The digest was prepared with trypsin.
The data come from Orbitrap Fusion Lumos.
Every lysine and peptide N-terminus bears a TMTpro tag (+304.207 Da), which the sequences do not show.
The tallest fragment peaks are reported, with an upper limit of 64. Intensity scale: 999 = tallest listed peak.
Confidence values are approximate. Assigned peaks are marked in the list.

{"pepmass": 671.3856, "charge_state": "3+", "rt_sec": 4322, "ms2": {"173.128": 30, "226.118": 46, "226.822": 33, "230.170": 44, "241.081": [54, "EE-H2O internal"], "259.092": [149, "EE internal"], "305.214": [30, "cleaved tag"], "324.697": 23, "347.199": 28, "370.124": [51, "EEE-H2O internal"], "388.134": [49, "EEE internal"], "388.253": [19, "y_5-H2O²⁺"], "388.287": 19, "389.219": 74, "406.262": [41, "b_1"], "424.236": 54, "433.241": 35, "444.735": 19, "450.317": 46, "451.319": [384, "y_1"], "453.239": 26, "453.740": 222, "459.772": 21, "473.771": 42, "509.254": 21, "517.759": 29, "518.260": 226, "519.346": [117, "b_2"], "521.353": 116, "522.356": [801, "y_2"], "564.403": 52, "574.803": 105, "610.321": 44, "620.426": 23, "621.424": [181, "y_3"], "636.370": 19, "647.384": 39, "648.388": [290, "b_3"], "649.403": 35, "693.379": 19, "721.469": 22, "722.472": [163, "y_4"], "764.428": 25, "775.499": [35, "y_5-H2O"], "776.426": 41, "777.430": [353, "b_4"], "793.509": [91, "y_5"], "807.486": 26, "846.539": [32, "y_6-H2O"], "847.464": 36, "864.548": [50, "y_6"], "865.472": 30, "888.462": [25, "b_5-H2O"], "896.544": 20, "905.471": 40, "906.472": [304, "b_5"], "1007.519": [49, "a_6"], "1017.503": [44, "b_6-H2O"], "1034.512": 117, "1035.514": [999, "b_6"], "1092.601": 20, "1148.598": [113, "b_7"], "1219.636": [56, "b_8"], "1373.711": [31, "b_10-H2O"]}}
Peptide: TLEEEEIAATVAK (prob. 0.99)
PTMs: only the fixed ones
Elemental formula: C76[13C]14H152N16[15N]4O30
Mass error: +0.8 ppm
Intensity explained: 71%
Backbone bonds with an ion: 12 of 12